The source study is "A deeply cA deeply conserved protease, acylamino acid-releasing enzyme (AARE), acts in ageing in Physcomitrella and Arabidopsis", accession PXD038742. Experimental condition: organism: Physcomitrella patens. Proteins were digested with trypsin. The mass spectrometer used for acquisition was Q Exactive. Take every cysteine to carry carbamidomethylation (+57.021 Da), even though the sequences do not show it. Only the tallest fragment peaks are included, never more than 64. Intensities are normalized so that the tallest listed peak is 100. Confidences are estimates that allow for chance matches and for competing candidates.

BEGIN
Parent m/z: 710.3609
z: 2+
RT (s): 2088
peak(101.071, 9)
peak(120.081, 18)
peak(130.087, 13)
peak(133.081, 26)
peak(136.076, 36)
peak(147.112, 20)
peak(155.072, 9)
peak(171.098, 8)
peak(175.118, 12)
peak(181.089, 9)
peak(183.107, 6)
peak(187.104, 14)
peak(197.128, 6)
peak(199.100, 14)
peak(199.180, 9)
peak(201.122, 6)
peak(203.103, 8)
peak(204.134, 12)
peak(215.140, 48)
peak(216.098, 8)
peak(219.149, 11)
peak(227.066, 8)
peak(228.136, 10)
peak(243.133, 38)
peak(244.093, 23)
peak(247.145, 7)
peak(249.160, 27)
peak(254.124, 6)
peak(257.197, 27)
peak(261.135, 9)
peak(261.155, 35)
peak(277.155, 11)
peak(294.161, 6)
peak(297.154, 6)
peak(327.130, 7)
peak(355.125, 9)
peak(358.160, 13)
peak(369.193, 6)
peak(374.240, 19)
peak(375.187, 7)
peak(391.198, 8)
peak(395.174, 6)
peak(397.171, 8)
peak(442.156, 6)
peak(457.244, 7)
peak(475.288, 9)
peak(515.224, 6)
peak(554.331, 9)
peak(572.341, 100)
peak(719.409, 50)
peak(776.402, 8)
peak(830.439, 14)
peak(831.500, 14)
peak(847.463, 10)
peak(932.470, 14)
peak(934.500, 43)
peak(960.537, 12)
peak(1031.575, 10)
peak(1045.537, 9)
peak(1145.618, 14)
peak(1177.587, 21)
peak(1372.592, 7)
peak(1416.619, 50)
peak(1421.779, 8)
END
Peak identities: y1 (147.11), y2 (204.13), y3 (261.16), y4 (374.24), y5 (475.29), y6 (572.34), y7 (719.41), y8 (847.46), y9 (934.50), y11 (1177.59), b2 (243.13), b3 (358.16), y1-NH3 (130.09), y6-H2O (554.33), y8-NH3 (830.44), y10-NH3 (1045.54), a2 (215.14), int. QS (216.10), int. LGG (228.14), int. DQ (244.09), Q immonium (101.07), F immonium (120.08)
Best hit: IEDQSQFPTLGGK, probability 99%
Molecular formula: C62H98N16O22; Calculated mass: 1418.7042 Da; Explained intensity: 52%